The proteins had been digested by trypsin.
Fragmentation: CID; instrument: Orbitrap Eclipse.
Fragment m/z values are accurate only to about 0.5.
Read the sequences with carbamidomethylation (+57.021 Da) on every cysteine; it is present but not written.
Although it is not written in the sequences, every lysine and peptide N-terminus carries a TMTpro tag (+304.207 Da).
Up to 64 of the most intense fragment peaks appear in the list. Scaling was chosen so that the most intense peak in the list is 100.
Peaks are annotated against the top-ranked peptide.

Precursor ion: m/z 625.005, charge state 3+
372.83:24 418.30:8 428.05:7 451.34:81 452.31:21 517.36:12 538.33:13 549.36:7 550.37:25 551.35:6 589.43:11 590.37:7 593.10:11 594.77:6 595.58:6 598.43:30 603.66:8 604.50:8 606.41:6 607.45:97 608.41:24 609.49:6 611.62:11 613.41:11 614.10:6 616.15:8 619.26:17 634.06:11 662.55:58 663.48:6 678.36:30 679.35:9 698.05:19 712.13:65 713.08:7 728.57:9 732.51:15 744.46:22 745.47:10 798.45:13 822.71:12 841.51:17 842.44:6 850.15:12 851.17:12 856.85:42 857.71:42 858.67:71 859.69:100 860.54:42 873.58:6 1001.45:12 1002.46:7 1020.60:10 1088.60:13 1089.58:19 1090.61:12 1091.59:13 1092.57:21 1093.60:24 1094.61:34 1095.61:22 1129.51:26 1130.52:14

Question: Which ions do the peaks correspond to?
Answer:
y1 +K	451.34
y2 +V	550.37
y3 +G	607.45
y4 +H	744.46
y4++	372.83
y7++ +YCQ	598.43
y9++ +ME	728.57
b1 +L	418.30
b2 +M	549.36
b3 +E	678.36
b4 +Y	841.51
b5 +C	1001.45
b6 +Q	1129.51
b7++ +H	634.06
b8++ +G	662.55
b9++ +V	712.13
y3-H2O	589.43
prec-H2O+++	619.26
y1 M+1	452.31
y2 M+1	551.35
y3 M+1	608.41
b3 M+1	679.35
y4 M+1	745.47
b4 M+1	842.44
b5 M+1	1002.46
b6 M+1	1130.52

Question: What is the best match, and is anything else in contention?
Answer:
  LMEYCQHGVK - high

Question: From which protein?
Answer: Cytosolic 10-formyltetrahydrofolate dehydrogenase (ALDH1L1, O75891), residues 758 to 767.